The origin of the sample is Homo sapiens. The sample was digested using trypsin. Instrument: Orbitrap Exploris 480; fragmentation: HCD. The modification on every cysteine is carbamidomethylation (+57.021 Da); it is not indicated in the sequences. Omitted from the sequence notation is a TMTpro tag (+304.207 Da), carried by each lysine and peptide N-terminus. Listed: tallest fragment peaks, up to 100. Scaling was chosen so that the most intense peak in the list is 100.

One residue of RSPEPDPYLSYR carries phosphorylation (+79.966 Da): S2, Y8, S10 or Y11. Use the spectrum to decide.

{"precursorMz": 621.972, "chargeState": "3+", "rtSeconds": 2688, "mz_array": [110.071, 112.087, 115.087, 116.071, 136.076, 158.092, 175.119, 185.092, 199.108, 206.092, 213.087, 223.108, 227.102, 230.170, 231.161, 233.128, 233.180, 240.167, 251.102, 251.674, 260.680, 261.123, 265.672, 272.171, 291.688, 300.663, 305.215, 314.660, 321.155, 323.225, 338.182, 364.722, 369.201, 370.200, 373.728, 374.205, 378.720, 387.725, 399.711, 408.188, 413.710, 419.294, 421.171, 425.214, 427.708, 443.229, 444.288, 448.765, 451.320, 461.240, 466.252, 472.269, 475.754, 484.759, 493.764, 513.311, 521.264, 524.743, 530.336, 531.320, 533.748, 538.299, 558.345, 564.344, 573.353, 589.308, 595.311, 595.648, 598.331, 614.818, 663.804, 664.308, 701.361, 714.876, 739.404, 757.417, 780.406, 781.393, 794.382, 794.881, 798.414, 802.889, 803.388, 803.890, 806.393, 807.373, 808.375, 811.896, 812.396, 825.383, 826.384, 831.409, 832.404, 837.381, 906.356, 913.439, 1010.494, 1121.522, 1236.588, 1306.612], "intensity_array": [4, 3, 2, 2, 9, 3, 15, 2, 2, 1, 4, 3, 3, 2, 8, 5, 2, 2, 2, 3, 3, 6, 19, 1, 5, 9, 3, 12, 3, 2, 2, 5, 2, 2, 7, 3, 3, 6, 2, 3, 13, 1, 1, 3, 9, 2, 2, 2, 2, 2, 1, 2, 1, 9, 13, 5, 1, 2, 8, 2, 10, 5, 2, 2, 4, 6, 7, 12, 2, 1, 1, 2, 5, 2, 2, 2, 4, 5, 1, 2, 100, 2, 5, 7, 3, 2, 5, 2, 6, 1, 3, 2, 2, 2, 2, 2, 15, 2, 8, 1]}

site: S2 | peptide: RS[Phospho]PEPDPYLSYR. S2 fits b2^2 at 314.660, y6 at 798.414 and y8 at 1010.494; the alternative, Y8, fails to. Fits S2, not S10: b2^2 at 314.660, y6 at 798.414 and y8 at 1010.494. Ion evidence (b2^2 at 314.660, y6 at 798.414 and y8 at 1010.494) fits S2, not Y11.

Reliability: 0.99
Identified fragments: y1 at 175.12 | y2 at 338.18 | y3 at 425.21 | y4 at 538.30 | y5 at 701.36 | y6 at 798.41 | y6^2 at 399.71 | y7 at 913.44 | y8 at 1010.49 | y10 at 1236.59 | b1^2 at 231.16 | b2^2 at 314.66 | b4^2 at 427.71 | b6^2 at 533.75 | b8^2 at 663.80 | y1-NH3 at 158.09 | y2-NH3 at 321.16 | y3-NH3 at 408.19 | y6-H2O at 780.41 | y6-NH3 at 781.39 | y9-H2O at 1121.52 | b2-H3PO4 at 530.34 | b2-H3PO4^2 at 265.67 | b4-NH3 at 837.38 | b4-H3PO4^2 at 378.72 | b6-H3PO4^2 at 484.76 | b6-H2O^2 at 524.74 | b8-H3PO4^2 at 614.82 | b10-H3PO4^2 at 714.88 | parent-H3PO4^3 at 589.31 | internal PD-CO at 185.09 | internal PE-CO at 199.11 | internal PD at 213.09 | internal SY-CO at 223.11 | internal PE at 227.10 | internal PY-CO at 233.13 | internal SY at 251.10 | internal PY at 261.12 | internal PYL at 374.21 | internal PYLS at 461.24 | imm(R-NH3) at 112.09 | imm(Y) at 136.08 | whole tag at 305.22 | b8^2 13C at 664.31